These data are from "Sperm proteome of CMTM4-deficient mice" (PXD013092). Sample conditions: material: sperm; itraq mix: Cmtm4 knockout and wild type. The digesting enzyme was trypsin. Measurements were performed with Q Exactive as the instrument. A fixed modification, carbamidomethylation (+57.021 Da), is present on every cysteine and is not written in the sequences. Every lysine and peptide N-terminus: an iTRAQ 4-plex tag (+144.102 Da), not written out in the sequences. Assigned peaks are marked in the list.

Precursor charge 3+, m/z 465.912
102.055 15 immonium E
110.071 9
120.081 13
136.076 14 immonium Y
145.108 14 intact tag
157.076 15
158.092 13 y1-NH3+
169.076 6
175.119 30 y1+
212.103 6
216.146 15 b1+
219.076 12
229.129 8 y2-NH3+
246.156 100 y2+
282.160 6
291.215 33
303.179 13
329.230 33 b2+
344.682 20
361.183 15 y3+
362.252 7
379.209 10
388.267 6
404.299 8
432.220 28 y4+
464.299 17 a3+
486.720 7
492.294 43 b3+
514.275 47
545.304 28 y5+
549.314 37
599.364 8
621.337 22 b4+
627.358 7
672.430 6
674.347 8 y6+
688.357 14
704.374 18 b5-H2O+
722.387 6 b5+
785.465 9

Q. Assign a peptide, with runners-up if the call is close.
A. ALYETELADAR (99%)

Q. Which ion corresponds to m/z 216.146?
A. The peak at m/z 216.146 belongs to b1+, i.e. the first residue (A), charge 1+.

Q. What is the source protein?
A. Lamin-B1 (Lmnb1, P14733), residues 81 to 91.

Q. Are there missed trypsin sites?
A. None were missed.

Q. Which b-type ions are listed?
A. b1, b2, b3, b4 and b5.